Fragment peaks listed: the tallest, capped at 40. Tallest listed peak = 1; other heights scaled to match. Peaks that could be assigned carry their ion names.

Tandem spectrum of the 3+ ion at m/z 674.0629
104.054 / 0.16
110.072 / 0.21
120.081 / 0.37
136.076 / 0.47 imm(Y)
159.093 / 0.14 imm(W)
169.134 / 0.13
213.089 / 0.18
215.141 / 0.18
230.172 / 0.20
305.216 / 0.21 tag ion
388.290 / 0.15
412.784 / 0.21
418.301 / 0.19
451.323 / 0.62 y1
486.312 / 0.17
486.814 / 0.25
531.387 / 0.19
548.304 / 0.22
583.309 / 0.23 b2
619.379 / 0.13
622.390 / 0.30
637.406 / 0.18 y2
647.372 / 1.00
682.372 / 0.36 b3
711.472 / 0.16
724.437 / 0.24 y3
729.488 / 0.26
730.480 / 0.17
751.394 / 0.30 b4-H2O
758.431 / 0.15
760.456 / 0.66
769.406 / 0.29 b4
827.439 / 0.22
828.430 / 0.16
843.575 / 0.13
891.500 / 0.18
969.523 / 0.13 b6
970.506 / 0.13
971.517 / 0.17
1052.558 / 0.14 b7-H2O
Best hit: (tmtpro)-DYVSLSTILSWK(tmtpro) (99%)
PTMs: a TMTpro tag on the N-terminus and a TMTpro tag on K12; Molecular formula: C82[13C]14H152N16[15N]4O26; Monoisotopic mass: 2019.1538 Da; Error: +6.5 ppm; Explained intensity: 33%; Cleavages seen: 7 of 11; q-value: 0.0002; Precursor neutral mass: 2019.167 Da

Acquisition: The analysed material came from Mus musculus. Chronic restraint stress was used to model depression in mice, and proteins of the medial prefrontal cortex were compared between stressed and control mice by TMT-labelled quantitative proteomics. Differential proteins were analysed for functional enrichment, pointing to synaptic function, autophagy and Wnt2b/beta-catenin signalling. Recorded for this sample: material: medial prefrontal cortex. Enzymatic digestion was performed using trypsin. Spectra from Orbitrap Fusion Lumos.